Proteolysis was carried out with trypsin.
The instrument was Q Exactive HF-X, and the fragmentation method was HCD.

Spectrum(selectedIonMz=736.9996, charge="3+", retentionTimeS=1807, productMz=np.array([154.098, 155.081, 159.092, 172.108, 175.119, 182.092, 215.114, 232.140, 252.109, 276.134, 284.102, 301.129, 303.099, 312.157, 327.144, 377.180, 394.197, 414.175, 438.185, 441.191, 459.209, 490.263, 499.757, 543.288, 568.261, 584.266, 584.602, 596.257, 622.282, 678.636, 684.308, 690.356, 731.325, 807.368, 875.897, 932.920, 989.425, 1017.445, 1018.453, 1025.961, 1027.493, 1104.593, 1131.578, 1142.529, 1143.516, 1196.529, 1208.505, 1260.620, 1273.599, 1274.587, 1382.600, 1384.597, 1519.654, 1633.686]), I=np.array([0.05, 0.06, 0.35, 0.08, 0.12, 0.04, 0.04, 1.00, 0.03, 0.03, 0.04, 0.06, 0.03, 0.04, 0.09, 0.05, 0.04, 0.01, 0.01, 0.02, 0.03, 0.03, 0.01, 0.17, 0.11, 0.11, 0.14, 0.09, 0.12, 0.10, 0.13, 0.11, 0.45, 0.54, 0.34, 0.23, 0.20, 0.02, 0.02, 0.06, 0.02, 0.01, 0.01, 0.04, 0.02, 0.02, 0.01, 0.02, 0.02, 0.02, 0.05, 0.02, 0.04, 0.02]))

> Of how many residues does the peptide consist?
It contains 19 residues.

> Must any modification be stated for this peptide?
No, nothing to report.

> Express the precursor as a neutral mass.
2207.977 Da, which is the difference m/z − 1.00728 multiplied by 3.

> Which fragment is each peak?
y1 = 175.12, y2 = 232.14, y5 = 543.29, y6 = 690.36, y10 = 1142.53, y14++ = 807.37, y15++ = 875.90, y16++ = 932.92, y16+++ = 622.28, y17++ = 1025.96, y17+++ = 684.31, b5 = 596.26, b6++ = 327.14, b17++ = 989.43, y2-NH3 = 215.11, y17-NH3++ = 1017.45, b4-H2O = 441.19, a5 = 568.26, precursor-NH3+++ = 731.33, int(NH) = 252.11, int(WN) = 301.13, int(PVD) = 312.16, int(WNH) = 438.19, Imm-W = 159.09

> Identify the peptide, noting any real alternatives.
ASWNHGEERGHEEFPVDGR
Chance of being right: 0.99
Close rivals: none close